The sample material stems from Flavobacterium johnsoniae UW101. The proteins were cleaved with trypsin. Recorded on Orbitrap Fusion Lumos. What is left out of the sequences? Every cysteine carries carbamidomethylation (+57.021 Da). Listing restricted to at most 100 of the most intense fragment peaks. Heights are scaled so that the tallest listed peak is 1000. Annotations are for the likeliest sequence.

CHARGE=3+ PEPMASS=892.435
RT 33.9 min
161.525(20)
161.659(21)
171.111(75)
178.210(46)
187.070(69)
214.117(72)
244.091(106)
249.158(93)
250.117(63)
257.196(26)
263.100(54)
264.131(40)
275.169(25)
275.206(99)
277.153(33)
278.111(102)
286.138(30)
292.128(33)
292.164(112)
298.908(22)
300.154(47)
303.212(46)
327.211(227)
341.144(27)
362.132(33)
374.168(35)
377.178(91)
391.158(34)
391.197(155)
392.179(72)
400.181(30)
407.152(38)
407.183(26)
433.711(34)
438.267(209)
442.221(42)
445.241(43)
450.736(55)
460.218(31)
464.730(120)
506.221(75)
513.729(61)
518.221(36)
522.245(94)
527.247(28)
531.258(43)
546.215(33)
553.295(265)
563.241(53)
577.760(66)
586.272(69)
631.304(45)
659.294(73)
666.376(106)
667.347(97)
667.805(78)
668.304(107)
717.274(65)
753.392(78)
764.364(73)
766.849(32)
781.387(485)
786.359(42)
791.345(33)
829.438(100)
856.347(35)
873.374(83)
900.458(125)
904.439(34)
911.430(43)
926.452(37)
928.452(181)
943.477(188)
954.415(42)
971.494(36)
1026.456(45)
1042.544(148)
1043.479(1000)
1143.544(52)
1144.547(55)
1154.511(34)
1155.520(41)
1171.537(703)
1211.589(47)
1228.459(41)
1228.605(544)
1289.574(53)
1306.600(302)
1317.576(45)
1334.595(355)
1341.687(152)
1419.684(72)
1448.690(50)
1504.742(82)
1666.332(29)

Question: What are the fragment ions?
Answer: 171.111: b(2), 187.070: int. GE, 214.117: int. VN, 244.091: int. EN, 250.117: int. NY-CO, 257.196: y(2)-H2O, 263.100: int. FD, 264.131: int. QY-CO, 275.206: y(2), 277.153: y(4)^2+, 278.111: int. NY, 286.138: int. GEV, 292.128: int. QY, 292.164: int. YK, 300.154: int. IGE, 327.211: b(3), 341.144: int. PEN, 377.178: int. VNY, 391.158: int. FDQ, 391.197: b(7)^2+, 392.179: int. YID, 400.181: int. GEVN, 407.152: int. DQY, 438.267: y(3), 464.730: b(8)^2+, 506.221: int. EVNY, 513.729: b(9)-NH3^2+, 522.245: b(9)^2+, 553.295: y(4), 577.760: b(10)-NH3^2+, 586.272: b(10)^2+, 659.294: b(11)-NH3^2+, 666.376: y(5), 667.347: b(6), 667.805: b(11)^2+, 668.304: b(11)^2+ isotope, 717.274: int. PENNFD, 753.392: a(7), 764.364: b(7)-NH3, 781.387: b(7), 829.438: y(6), 900.458: a(8), 911.430: b(8)-NH3, 926.452: y(7)-NH3, 928.452: b(8), 943.477: y(7), 1026.456: b(9)-NH3, 1042.544: y(8), 1043.479: b(9), 1143.544: a(10), 1144.547: a(10) isotope, 1154.511: b(10)-NH3, 1155.520: b(10)-NH3 isotope, 1171.537: b(10), 1211.589: y(10)-NH3, 1228.605: y(10), 1306.600: a(11), 1317.576: b(11)-NH3, 1334.595: b(11), 1341.687: y(11), 1504.742: y(12)

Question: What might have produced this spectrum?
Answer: AVRPENNFDQYIGEVNYIDYKK [99%]

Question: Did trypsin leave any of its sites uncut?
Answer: Total missed: 1 (after K21).

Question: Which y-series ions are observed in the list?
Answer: y2, y3, y4, y5, y6, y7, y8, y10, y11 and y12.

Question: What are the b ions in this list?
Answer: b2, b3, b6, b7, b8, b9, b10 and b11.